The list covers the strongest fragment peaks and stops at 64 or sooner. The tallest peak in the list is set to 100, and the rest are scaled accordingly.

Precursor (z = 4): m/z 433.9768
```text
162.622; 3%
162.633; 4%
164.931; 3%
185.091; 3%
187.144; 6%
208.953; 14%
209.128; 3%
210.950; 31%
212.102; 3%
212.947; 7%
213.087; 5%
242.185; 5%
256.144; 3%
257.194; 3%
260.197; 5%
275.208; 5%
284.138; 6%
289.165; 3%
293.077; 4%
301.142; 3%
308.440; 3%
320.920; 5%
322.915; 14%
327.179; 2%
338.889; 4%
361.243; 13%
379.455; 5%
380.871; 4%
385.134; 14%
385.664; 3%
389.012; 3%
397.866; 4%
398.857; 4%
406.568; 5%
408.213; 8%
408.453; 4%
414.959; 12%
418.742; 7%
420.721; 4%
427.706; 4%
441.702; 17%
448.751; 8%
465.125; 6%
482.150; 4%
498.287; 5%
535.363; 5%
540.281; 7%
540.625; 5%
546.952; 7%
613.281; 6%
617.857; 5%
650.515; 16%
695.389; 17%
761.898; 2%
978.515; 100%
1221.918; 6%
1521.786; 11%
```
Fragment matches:
| m/z | ion |
|---|---|
| 978.515 | y7 |
| 695.389 | y5 |
| 385.134 | int. PDGD |
| 1521.786 | y12 |
| 540.281 | y13^3 |
| 617.857 | y9^2 |
| 275.208 | y2 |
| 535.363 | y4 |
| 482.150 | b5-NH3 |
| 212.102 | b2 |
| 257.194 | y2-H2O |
Sequence: NPDGDKKPWC[Carbamidomethyl]FIKK (prob. 99%)
Precursor mass error: +0.8 ppm
Explained intensity: 37%
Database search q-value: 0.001
From protein: trypsin (LOC113057136, A0A6P6L670)
Position in protein: 284-297
Order not shown by the fragments: D3-D5, P8-W9, F11-I12

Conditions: Taxonomy: Carassius carassius. The sample: material: brain; extract: phosphopeptides (TiO2 enrichment). Digested with trypsin. What were the spectra measured on? Q Exactive.